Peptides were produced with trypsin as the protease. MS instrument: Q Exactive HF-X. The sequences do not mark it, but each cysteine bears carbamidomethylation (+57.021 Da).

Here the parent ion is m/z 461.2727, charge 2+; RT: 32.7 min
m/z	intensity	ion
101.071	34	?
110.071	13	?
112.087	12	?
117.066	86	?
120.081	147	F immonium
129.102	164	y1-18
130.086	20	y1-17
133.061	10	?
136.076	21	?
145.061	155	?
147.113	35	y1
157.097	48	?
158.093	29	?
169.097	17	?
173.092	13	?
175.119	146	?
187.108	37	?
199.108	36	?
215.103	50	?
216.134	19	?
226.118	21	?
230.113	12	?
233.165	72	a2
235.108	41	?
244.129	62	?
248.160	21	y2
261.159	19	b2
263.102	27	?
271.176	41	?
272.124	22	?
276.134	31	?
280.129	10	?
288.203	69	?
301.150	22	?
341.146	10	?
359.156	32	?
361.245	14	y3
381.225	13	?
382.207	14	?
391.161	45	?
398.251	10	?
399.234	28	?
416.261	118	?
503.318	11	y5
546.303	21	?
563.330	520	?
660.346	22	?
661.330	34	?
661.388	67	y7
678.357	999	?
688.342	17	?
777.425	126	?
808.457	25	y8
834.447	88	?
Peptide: IFSAAALTK 0.90
Mods: none | Elemental formula: C43H72N10O12 | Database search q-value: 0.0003